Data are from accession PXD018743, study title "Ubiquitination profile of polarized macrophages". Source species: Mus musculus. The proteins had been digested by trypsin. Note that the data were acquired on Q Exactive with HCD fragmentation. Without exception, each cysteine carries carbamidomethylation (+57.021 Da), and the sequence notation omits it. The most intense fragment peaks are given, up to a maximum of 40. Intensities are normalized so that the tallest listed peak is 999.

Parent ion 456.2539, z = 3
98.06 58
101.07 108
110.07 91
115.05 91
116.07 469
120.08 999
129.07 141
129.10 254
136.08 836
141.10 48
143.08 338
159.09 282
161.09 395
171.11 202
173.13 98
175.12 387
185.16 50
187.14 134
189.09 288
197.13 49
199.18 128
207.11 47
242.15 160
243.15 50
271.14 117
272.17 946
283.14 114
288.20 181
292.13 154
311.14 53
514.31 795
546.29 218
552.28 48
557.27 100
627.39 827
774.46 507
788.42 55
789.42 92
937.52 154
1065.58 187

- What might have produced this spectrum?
  * STIGAYFLK(+114.04)PR | 99%

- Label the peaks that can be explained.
  175.12 -> y1; 272.17 -> y2; 514.31 -> y3; 627.39 -> y4; 774.46 -> y5; 937.52 -> y6; 1065.58 -> y8; 189.09 -> b2; 161.09 -> a2; 101.07 -> int. GA-28; 129.07 -> int. GA; 171.11 -> int. IG; 242.15 -> int. IGA; 283.14 -> int. YF-28; 292.13 -> int. GAY; 311.14 -> int. YF; 120.08 -> imm(F); 136.08 -> imm(Y)